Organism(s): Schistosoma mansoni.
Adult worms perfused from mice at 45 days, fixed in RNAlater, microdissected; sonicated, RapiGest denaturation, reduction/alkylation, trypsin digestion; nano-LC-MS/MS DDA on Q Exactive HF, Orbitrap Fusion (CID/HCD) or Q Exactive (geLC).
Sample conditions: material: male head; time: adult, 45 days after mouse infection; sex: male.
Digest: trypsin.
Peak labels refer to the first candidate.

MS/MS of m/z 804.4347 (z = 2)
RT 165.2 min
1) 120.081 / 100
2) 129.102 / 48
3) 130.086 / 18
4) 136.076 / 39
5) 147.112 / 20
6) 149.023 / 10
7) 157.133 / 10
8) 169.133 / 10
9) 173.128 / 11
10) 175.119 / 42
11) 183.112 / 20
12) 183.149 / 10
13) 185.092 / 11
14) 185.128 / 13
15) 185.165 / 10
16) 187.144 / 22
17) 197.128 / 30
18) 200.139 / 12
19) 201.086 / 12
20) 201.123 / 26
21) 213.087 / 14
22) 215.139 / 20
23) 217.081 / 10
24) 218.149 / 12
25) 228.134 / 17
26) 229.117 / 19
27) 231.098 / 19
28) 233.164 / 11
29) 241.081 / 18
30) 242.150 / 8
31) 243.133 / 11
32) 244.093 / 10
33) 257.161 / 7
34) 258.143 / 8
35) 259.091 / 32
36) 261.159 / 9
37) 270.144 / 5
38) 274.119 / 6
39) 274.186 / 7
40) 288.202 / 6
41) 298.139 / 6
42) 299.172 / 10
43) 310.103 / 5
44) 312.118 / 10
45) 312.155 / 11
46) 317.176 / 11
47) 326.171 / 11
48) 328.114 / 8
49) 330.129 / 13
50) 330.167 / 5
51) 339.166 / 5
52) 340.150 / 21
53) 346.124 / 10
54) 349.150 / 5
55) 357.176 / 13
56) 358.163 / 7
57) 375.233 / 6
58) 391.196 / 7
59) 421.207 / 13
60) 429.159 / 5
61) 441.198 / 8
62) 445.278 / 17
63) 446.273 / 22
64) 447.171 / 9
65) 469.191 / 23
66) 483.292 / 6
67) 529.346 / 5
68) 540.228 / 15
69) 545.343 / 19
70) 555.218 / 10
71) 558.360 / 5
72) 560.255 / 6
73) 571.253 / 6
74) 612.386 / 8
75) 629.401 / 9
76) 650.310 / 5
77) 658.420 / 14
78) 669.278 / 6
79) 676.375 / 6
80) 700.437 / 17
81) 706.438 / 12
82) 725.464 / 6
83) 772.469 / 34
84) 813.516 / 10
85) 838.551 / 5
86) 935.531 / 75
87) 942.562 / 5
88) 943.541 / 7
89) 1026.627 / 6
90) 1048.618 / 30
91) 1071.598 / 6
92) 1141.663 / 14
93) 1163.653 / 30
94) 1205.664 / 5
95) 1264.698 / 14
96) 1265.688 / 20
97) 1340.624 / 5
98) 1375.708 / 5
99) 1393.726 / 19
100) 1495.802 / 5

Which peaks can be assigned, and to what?
y1 +R = 175.12; y2 +V = 274.19; y3 +T = 375.23; y4 +A = 446.27; y5 +V = 545.34; y6 +L = 658.42; y7 +N = 772.47; y8 +Y = 935.53; y9 +I = 1048.62; y10 +D = 1163.65; y11 +T = 1264.70; y12 +E = 1393.73; b2 +IT = 215.14; b5 +ETD = 560.26; y2-NH3 = 257.16; y12-H2O = 1375.71; b2-H2O = 197.13; b3-H2O = 326.17; a2 = 187.14; int(TDI-H2O) = 312.16; int(ETD-H2O) = 328.11; int(TDI) = 330.17; int(ETD) = 346.12; int(IYN) = 391.20; int(TETD) = 447.17; imm Y = 136.08

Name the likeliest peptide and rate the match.
ITETDIYNLVATVR
Conf.: 0.99

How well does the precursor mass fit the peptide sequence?
The calculated m/z comes out at 804.4356, for an error of -1.1 ppm.

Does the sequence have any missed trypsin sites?
Count: 0.

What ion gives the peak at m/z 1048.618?
m/z 1048.618 is due to y9, that is, the last 9 residues (IYNLVATVR), charge 1+.

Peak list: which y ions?
y1, y2, y3, y4, y5, y6, y7, y8, y9, y10, y11 and y12.